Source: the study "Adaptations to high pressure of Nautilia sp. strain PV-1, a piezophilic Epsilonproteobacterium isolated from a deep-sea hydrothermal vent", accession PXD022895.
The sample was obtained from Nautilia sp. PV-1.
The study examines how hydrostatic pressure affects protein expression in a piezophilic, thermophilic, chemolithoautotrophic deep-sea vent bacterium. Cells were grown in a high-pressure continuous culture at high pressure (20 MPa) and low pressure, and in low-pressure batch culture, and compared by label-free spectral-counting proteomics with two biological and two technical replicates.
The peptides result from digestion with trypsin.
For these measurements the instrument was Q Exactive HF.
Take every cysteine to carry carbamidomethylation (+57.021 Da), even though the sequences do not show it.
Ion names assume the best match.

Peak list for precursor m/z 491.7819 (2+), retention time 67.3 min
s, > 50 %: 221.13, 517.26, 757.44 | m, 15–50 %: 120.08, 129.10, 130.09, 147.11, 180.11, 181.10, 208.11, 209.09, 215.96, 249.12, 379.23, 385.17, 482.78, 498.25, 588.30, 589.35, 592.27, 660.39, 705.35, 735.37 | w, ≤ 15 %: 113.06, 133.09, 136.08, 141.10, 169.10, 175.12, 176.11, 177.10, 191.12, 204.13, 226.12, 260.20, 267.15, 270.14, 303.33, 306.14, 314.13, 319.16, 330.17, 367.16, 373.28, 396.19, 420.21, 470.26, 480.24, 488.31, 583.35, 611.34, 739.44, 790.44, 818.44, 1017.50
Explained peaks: 129.10: y(1)-H2O | 130.09: y(1)-NH3 | 141.10: int(PA-CO) | 147.11: y(1) | 169.10: int(PA) | 208.11: b(2)-H2O | 209.09: b(2)-NH3 | 226.12: b(2) | 260.20: y(2) | 270.14: int(PAT) | 306.14: b(3)-NH3 | 330.17: int(TDL) | 373.28: y(3) | 379.23: y(7)++ | 385.17: int(PATD) | 482.78: precursor-H2O++ | 488.31: y(4) | 498.25: int(PATDL) | 589.35: y(5) | 592.27: b(6)-H2O | 611.34: int(PATDLL) | 660.39: y(6) | 705.35: b(7)-H2O | 739.44: y(7)-H2O | 757.44: y(7) | 818.44: b(8)-H2O
Top hit: QPPATDLLK
Chance of being right: 0.99
Mods: none
Chemical formula: C44H75N11O14
Monoisotopic mass: 981.5495 Da
Precursor mass error: -0.3 ppm
Bonds covered: 7 of 8
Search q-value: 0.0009
Observed mass: 981.549 Da
Looks chimeric with: TFFAPTDGK, charge 2, m/z 492.25; its peaks: 204.13: y(2) | 249.12: b(2) | 319.16: y(3) | 396.19: b(3) | 420.21: y(4) | 517.26: y(5) | 588.30: y(6) | 735.37: y(7)